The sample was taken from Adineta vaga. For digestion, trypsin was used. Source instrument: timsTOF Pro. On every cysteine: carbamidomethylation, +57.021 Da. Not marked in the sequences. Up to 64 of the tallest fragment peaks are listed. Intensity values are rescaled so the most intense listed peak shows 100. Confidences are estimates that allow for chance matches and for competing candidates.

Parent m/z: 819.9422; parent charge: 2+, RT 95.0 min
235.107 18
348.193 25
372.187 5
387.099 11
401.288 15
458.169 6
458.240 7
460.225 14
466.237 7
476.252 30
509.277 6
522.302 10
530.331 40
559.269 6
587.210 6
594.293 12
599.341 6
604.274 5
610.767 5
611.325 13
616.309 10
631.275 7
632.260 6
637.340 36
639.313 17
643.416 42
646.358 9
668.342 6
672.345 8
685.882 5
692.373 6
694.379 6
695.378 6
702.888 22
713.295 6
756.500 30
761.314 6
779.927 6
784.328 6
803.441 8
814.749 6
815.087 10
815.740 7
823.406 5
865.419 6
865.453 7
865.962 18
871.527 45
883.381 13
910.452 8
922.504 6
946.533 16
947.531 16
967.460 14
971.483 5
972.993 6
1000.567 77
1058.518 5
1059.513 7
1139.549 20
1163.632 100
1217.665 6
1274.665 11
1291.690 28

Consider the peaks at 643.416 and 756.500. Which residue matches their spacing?
The observed gap, 113.084, agrees with the residue mass of leucine or isoleucine (L/I), 113.084.

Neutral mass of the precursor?
1637.870 Da = 2 × (m/z − 1.00728).

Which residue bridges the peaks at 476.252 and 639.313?
The interval measures 163.061 and matches tyrosine (Y), residue mass 163.063.

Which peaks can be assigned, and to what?
401.288 y3, 530.331 y4, 643.416 y5, 756.500 y6, 871.527 y7, 1000.567 y8, 1163.632 y9, 1291.690 y10, 702.888 y11++, 235.107 b2, 348.193 b3, 476.252 b4, 639.313 b5, 883.381 b7, 1274.665 y10-NH3, 637.340 y10-H2O++, 694.379 y11-NH3++, 458.240 b4-H2O

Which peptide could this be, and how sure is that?
SFLQYEDILELIR (very high, 99%)

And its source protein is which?
USP domain-containing protein (XAT740_LOCUS6988, A0A813Y904, Adineta ricciae), residues 1218 to 1230 (other genes whose proteins hold it: 2).

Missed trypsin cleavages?
None.

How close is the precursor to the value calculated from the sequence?
We calculate m/z 819.9405, so the error is +2.1 ppm.

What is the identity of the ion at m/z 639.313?
m/z 639.313 corresponds to b5, i.e. the first 5 residues (SFLQY), charge 1+.